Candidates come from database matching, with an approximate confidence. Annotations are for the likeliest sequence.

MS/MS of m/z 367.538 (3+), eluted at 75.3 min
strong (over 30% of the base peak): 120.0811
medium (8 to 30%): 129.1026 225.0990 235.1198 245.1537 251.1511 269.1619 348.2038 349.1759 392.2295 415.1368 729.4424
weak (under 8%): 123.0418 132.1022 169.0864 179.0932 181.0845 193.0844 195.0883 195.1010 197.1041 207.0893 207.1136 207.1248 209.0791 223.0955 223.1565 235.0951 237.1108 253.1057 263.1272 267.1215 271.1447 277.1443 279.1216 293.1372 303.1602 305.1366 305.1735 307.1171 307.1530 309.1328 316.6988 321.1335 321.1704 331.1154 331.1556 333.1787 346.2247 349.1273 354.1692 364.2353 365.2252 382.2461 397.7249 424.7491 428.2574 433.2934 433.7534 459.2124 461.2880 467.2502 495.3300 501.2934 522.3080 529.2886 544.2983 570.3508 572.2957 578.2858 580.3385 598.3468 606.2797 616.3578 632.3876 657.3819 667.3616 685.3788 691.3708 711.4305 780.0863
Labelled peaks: 132.1022 = y1 +L, 269.1619 = y2 +H, 382.2461 = y3 +L, 495.3300 = y4 +I, 632.3876 = y5 +H, 316.6988 = y5++, 729.4424 = y6 +P, 365.2252 = y6++, 433.7534 = y7++ +H, 606.2797 = b5, 251.1511 = y2-H2O, 364.2353 = y3-H2O, 207.1136 = a2, 578.2858 = a5, 348.2038 = PHI internal, 459.2124 = SHPH internal, 461.2880 = PHIL internal, 501.2934 = HILH internal, 598.3468 = PHILH internal, 120.0811 = F immonium
Best hit: FSHPHILHL (prob. 99%)
Mods: none; Backbone bonds with an ion: 7 of 8; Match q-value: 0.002; Taxon: Homo sapiens; Precursor neutral mass: 1099.592 Da

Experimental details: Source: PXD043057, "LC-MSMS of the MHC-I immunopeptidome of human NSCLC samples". The specimen is from Homo sapiens. Sample conditions: material: lung tumor tissue; clinical group: non-small cell lung carcinoma; extract: MHC class I immunoprecipitation (W6/32), eluted peptides. The workflow contained no protease digestion step. The instrument used was orbitrap.